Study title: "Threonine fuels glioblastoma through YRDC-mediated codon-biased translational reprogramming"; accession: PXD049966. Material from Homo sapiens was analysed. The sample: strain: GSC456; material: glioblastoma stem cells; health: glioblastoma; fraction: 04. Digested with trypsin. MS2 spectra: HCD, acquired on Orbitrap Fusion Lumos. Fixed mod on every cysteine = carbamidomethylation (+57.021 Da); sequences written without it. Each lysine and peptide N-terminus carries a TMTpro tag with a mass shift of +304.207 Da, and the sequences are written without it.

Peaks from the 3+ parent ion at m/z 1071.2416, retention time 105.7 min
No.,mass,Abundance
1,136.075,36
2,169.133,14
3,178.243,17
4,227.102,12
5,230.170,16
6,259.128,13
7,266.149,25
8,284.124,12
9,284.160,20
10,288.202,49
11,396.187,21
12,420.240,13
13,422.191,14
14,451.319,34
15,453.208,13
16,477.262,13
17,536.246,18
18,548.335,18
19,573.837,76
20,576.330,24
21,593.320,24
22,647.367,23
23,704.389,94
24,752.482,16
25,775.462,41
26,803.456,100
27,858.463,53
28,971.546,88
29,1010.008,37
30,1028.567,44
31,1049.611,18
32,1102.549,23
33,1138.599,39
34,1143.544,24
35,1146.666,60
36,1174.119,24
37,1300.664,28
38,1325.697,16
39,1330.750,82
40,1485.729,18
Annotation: 451.319 y1 +K | 752.482 y4 +STL | 1049.611 y7 +PEA | 1146.666 y8 +P | 573.837 y8++ | 1330.750 y10 +PS | 593.320 b3 +SNS | 858.463 b6 +PPA | 971.546 b7 +L | 1028.567 b8 +G | 1325.697 b11 +PEA | 1485.729 b12 +C | 227.102 internal-PE | 266.149 internal-PPA | 284.124 internal-GPE | 284.160 internal-PVS | 396.187 internal-NSPP
Proposed sequence: SNSPPALGPEACPVSLPSPPEASTLK
P(correct): 0.90
Modified residues: only the fixed ones
Elemental formula: C129[13C]14H233N31[15N]4O45S
Matched intensity: 47%
Bond coverage: 11 of 25
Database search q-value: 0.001
Observed mass: 3210.703 Da